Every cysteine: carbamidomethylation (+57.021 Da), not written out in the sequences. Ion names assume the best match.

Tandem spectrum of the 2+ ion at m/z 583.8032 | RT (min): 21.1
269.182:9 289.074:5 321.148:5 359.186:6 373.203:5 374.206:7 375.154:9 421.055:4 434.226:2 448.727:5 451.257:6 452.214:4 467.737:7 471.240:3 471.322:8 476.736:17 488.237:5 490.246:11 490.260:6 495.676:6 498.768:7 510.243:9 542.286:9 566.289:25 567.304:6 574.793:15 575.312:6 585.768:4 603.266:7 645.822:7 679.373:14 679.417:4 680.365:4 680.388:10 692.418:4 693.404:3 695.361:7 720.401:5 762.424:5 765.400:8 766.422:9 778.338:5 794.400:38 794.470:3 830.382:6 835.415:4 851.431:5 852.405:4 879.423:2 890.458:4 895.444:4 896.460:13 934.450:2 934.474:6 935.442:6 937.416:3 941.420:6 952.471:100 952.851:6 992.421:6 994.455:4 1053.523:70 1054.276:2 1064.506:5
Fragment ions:
321.148 → y2-NH3
373.203 → b4
451.257 → y3
467.737 → y8-H2O++
476.736 → y8++
488.237 → b5
566.289 → y4
574.793 → p-H2O++
679.373 → y5
794.400 → y6
895.444 → y7
934.450 → y8-H2O
935.442 → y8-NH3
952.471 → y8
1053.523 → y9
ID: ITGTDIDIYR [very strong]
Calculated monoisotopic mass: 1165.5979 Da; Mass error: -5.2 ppm; Intensity explained: 53%; Cleavages seen: 7 of 9; Precursor neutral mass: 1165.592 Da; Residues whose order the peaks leave open: I8-R10

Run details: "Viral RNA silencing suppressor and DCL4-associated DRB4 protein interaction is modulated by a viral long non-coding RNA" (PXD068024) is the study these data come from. In terms of species, the sample is from Nicotiana benthamiana. Conditions of this sample: material: leaf; treatment: TurboID-EYFP-p14 (bait); extract: streptavidin enrichment of biotinylated proteins; dose: 200 µM biotin; time: 40 h post-infiltration plus 6 h biotin; method: timsTOF Pro 2, DDA. Peptides were generated by digestion with trypsin.